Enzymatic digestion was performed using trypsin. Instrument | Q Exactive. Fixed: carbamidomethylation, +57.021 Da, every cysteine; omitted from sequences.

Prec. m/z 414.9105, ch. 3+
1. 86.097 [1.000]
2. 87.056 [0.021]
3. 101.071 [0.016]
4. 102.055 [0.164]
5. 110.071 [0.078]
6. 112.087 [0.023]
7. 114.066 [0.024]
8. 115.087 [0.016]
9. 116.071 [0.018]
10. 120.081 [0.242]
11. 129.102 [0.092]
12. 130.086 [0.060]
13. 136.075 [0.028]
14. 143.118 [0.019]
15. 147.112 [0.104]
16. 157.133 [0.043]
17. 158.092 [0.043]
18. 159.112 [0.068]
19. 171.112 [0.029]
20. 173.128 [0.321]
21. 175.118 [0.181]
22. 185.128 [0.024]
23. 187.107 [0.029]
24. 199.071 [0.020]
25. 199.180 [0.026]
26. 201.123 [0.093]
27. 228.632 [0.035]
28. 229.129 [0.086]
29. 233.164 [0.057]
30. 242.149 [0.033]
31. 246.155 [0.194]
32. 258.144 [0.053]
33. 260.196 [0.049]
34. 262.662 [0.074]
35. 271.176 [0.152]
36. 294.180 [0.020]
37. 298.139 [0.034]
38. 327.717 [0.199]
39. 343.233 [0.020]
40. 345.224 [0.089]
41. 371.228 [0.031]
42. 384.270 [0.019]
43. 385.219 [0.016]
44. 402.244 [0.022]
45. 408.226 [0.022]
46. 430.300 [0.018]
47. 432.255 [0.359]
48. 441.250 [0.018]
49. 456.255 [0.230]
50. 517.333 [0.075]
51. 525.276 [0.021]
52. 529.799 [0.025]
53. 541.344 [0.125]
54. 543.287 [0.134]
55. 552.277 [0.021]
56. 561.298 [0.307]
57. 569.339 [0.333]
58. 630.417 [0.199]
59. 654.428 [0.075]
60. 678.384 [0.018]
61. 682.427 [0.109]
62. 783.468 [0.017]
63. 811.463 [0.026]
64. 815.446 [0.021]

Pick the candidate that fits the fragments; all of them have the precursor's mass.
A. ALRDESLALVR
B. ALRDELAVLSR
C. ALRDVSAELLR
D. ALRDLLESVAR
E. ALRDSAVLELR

D.

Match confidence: 99%
Assignments:
ion	m/z
y1	175.118
y2	246.155
y3	345.224
y4	432.255
y5	561.298
y9 2+	529.799
b2	185.128
b4	456.255
b4 2+	228.632
b5	569.339
b6	682.427
b7	811.463
y1-NH3	158.092
y2-NH3	229.129
y5-H2O	543.287
a2	157.133
a5	541.344
a6	654.428
a7	783.468
int. VA-CO	143.118
int. SV-CO	159.112
int. VA	171.112
int. SV	187.107
int. SVA	258.144
int. LRD	385.219
imm(L/I)	86.097
imm(E)	102.055
imm(R-NH3)	112.087